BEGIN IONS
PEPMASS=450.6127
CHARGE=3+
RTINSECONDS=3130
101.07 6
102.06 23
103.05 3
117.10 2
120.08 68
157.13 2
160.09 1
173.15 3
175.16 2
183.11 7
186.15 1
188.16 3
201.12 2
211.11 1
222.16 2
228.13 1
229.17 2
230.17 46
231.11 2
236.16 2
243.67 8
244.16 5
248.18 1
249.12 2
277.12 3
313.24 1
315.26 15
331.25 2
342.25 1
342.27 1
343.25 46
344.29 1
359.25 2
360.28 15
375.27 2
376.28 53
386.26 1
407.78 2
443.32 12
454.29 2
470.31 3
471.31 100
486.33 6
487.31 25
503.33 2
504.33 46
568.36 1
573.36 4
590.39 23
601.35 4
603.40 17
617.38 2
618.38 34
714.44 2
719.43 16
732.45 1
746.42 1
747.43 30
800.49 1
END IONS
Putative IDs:
1. (tmt)-LQFEVQK(tmt) (0.99)
Molecular formula: C57[13C]8H106N12[15N]2O16
Calculated mass: 1348.8120 Da
Precursor mass error: +3.1 ppm
Bond coverage: 6 of 6
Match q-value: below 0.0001
Organism: Mus musculus
Order not shown by the fragments: none
Peak annotations:
101.07,Imm-Q
102.06,Imm-E
120.08,Imm-F
228.13,int VQ
230.17,tag ion
244.16,y2-NH3 2+
249.12,int FE-CO
277.12,int FE
315.26,a1
343.25,b1
359.25,y1-NH3
376.28,y1
443.32,a2
454.29,b2-NH3
471.31,b2
486.33,y2-H2O
487.31,y2-NH3
504.33,y2
590.39,a3
601.35,b3-NH3
603.40,y3
618.38,b3
714.44,y4-H2O
719.43,a4
732.45,y4
747.43,b4

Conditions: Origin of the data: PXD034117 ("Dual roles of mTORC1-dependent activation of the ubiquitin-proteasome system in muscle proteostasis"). The sample was taken from Mus musculus. Sample details: material: skeletal muscle. Enzymatic digestion was performed using trypsin. Spectra from Q Exactive HF.